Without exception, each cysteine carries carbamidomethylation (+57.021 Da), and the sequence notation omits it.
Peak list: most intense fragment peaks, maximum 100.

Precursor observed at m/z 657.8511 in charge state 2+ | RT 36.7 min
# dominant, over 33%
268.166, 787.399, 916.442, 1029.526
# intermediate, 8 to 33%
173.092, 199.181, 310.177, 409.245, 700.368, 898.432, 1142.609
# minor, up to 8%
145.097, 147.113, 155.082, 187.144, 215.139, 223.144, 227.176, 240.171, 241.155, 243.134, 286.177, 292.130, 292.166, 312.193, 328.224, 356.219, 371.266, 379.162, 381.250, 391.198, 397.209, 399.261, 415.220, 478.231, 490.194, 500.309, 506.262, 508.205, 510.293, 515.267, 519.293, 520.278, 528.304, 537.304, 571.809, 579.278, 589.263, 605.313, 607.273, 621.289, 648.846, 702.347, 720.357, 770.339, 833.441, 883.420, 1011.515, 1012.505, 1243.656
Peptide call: ATLLESYQVYK
Chance of being right: 0.99
Monoisotopic mass: 1313.6867 Da
Precursor error: +0.7 ppm
Matched intensity: 94%
Source protein: Arginyl-tRNA--protein transferase 1 (ATE1, O95260)
Residues: 286-296
Neutral mass: 1313.688 Da
Peak assignments:
147.113: y1
310.177: y2
409.245: y3
537.304: y4
700.368: y5
787.399: y6
916.442: y7
1029.526: y8
515.267: y8++
1142.609: y9
571.809: y9++
1243.656: y10
173.092: b2
286.177: b3
399.261: b4
528.304: b5
292.166: y2-H2O
519.293: y4-H2O
520.278: y4-NH3
898.432: y7-H2O
1011.515: y8-H2O
1012.505: y8-NH3
506.262: y8-H2O++
155.082: b2-H2O
268.166: b3-H2O
381.250: b4-H2O
510.293: b5-H2O
145.097: a2
371.266: a4
500.309: a5
648.846: precursor-H2O++
187.144: internal TL-CO
199.181: internal LL-CO
215.139: internal TL
227.176: internal LL
243.134: internal LE
292.130: internal YQ
328.224: internal TLL
356.219: internal LLE
379.162: internal SYQ
391.198: internal YQV
478.231: internal SYQV
508.205: internal ESYQ

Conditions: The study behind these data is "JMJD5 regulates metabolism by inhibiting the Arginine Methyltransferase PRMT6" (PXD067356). Species listed for the study: Homo sapiens and Mus musculus. Conditions of this sample: genotype: JMJD5 wild type. Proteolytic enzyme: trypsin. Mass spectrometer Orbitrap Fusion Lumos, fragmentation HCD.